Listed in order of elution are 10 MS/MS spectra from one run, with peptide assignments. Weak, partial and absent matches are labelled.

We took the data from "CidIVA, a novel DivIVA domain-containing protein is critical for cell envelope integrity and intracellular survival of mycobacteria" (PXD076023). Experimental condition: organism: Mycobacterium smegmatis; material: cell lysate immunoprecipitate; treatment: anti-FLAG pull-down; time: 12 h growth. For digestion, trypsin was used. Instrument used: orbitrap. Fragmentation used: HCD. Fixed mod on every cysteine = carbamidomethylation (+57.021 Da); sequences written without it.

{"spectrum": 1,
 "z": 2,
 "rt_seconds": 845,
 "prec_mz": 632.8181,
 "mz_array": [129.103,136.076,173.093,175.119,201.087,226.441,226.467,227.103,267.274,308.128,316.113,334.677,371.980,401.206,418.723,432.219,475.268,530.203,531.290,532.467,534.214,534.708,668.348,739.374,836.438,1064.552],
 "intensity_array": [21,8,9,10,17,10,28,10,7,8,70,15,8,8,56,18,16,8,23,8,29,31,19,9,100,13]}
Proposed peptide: AEDLPAHGEAVR (prob. 0.99)
PTMs: none; Share of listed intensity explained: 62%; Measured neutral mass: 1263.622 Da
Peak annotations: 175.12 is y1, 531.29 is y5, 668.35 is y6, 334.68 is y6(2+), 836.44 is y8, 418.72 is y8(2+), 475.27 is y9(2+), 1064.55 is y10, 201.09 is b2, 316.11 is b3, 173.09 is a2

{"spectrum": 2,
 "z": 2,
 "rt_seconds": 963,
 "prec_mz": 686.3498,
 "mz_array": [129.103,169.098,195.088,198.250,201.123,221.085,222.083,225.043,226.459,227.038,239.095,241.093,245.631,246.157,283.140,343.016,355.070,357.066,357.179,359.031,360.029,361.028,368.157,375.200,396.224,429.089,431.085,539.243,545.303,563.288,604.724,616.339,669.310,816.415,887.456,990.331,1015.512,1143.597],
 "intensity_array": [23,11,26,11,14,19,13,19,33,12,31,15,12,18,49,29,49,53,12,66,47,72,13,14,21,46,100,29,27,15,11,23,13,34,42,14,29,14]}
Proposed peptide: VEQQAEAAGIEAR (prob. 0.99)
PTMs: none; Share of listed intensity explained: 25%; Measured neutral mass: 1370.685 Da
Peak annotations: 246.16 is y2, 375.20 is y3, 545.30 is y5, 616.34 is y6, 816.42 is y8, 887.46 is y9, 1015.51 is y10, 1143.60 is y11, 357.18 is b3, 563.29 is y11-H2O(2+), 539.24 is b5-NH3, 201.12 is a2

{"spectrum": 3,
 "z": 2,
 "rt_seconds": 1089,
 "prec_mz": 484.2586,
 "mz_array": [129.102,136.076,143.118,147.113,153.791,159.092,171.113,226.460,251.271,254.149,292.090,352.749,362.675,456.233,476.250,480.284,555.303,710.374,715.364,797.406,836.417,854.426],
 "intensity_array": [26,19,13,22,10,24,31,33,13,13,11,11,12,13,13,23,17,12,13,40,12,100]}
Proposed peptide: LGSTEYGIK (prob. 0.99)
PTMs: none; Share of listed intensity explained: 62%; Measured neutral mass: 966.503 Da
Peak annotations: 147.11 is y1, 480.28 is y4, 710.37 is y6, 797.41 is y7, 854.43 is y8, 171.11 is b2, 129.10 is y1-H2O, 836.42 is y8-H2O, 143.12 is a2, 136.08 is imm Y

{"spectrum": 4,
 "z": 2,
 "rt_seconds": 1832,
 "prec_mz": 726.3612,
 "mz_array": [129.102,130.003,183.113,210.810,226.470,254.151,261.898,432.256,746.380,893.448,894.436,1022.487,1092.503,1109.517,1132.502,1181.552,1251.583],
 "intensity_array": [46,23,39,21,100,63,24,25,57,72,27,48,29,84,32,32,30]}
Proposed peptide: LSAASEFDAQVASR (prob. 0.90)
PTMs: none; Share of listed intensity explained: 59%; Measured neutral mass: 1450.708 Da
Peak annotations: 432.26 is y4, 746.38 is y7, 893.45 is y8, 1022.49 is y9, 1109.52 is y10, 1251.58 is y12, 1092.50 is y10-NH3, 183.11 is b2-H2O, 254.15 is b3-H2O

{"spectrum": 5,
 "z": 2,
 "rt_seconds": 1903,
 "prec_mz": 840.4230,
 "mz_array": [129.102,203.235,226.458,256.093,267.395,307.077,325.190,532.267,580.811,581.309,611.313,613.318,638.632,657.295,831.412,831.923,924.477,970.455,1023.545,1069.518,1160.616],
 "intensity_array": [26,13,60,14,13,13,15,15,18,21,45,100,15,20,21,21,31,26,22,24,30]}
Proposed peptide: DGTFVHVDVVPETHK (prob. 0.90)
PTMs: none; Share of listed intensity explained: 57%; Measured neutral mass: 1678.831 Da
Peak annotations: 611.31 is y5, 924.48 is y8, 1023.55 is y9, 1160.62 is y10, 580.81 is y10(2+), 657.30 is b6, 970.46 is b9, 1069.52 is b10, 129.10 is y1-H2O, 256.09 is b3-H2O, 831.41 is precursor-H2O(2+), 831.92 is precursor-NH3(2+), 581.31 is y10(2+) 13C

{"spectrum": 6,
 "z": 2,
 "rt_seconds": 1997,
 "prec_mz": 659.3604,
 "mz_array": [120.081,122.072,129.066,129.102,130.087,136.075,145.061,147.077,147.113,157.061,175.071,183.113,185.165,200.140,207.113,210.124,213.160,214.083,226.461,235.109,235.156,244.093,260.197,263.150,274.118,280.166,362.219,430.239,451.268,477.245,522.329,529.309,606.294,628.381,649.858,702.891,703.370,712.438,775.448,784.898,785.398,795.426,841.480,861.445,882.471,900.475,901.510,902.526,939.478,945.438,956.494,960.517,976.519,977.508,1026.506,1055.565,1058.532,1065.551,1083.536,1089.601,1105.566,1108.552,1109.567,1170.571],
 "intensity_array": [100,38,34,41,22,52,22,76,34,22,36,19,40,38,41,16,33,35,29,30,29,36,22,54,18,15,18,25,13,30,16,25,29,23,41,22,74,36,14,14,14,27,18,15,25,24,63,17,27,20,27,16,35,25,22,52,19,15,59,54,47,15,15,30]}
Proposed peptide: VLEGSGFVVAPSR (prob. 0.99)
PTMs: none; Share of listed intensity explained: 17%; Measured neutral mass: 1316.706 Da
Peak annotations: 430.24 is y4, 529.31 is y5, 628.38 is y6, 775.45 is y7, 976.52 is y10, 1105.57 is y11, 213.16 is b2, 185.17 is a2, 120.08 is imm F

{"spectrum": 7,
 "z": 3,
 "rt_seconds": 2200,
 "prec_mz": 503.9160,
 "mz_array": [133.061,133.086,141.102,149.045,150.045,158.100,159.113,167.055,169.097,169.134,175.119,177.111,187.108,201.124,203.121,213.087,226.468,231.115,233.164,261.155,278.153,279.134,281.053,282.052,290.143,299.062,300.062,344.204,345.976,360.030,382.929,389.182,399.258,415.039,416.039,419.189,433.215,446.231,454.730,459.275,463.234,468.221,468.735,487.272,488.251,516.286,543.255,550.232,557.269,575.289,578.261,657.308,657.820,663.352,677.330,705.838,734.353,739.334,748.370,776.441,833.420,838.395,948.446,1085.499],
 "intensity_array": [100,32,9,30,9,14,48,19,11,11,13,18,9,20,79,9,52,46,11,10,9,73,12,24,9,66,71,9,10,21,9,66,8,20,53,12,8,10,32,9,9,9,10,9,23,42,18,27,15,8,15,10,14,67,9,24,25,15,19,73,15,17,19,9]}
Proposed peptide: VPDIHDVALMEDR (prob. 0.90)
PTMs: none; Share of listed intensity explained: 13%; Measured neutral mass: 1508.726 Da
Peak annotations: 175.12 is y1, 290.14 is y2, 419.19 is y3, 550.23 is y4, 734.35 is y6, 833.42 is y7, 948.45 is y8, 1085.50 is y9, 543.26 is y9(2+), 657.31 is y11(2+), 705.84 is y12(2+), 677.33 is b6, 169.13 is a2

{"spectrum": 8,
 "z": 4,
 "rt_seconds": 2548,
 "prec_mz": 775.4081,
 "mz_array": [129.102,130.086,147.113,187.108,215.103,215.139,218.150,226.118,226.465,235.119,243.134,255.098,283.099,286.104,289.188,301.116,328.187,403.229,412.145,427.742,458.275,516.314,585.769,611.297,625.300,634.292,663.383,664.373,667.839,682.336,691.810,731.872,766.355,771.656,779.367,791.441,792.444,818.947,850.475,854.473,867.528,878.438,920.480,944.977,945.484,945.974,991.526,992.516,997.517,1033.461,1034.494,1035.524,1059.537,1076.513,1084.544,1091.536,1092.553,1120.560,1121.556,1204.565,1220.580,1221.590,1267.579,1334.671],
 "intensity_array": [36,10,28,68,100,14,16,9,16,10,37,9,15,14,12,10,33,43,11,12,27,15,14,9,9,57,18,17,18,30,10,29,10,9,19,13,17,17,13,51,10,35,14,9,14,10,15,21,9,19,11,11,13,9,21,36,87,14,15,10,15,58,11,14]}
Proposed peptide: RPDLTIATEDHNVPTIDIDKPIADPVSR (prob. 0.60); or anything else (prob. 0.40)
Measured neutral mass: 3097.603 Da
Peak annotations: 458.28 is y4, 854.47 is y8, 427.74 is y8(2+), 818.95 is y15(2+), 997.52 is b9, 682.34 is b12(2+), 731.87 is b13(2+), 944.98 is b17(2+), 850.48 is b8-H2O, 992.52 is b18-H2O(2+), 945.48 is b17(2+) 13C

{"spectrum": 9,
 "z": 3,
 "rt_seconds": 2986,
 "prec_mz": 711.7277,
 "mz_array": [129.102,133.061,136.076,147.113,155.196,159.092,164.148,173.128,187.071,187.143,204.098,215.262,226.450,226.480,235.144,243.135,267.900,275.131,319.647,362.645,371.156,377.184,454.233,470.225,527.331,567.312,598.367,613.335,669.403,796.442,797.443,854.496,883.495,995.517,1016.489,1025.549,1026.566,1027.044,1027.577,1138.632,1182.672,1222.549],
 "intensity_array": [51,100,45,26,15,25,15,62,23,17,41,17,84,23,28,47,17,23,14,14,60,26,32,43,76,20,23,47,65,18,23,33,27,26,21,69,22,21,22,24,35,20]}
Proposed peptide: LEVSLPGDLAIGGGGGAAAPGVVR (prob. 0.90)
PTMs: none; Share of listed intensity explained: 28%; Measured neutral mass: 2132.161 Da
Peak annotations: 527.33 is y5, 598.37 is y6, 669.40 is y7, 854.50 is y10, 1025.55 is y13, 1138.63 is y14, 796.44 is y19(2+), 243.14 is b2, 454.23 is internal PGDLA, 567.31 is internal PGDLAI

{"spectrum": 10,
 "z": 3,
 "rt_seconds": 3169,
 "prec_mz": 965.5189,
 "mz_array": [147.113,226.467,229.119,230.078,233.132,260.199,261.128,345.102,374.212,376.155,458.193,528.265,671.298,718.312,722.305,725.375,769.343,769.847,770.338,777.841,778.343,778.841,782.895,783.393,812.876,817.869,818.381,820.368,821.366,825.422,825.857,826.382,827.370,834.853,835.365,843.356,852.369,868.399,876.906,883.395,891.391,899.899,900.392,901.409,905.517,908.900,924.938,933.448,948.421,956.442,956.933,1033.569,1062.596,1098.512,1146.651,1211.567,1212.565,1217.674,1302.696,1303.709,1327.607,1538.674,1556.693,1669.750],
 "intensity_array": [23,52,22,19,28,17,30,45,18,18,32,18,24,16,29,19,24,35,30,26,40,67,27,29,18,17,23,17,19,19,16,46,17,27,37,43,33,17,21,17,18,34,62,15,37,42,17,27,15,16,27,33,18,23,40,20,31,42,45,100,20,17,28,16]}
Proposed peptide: ILM(ox)HQPLGGVTGSAADIAIQAEQFAVIK (prob. 0.90)
PTMs: oxidation on M3; Share of listed intensity explained: 17%; Measured neutral mass: 2893.535 Da
Peak annotations: 147.11 is y1, 260.20 is y2, 905.52 is y8, 1033.57 is y9, 1146.65 is y10, 1217.67 is y11, 374.21 is b3, 1062.60 is b10, 725.38 is b15(2+), 782.90 is b16(2+), 783.39 is b16(2+) 13C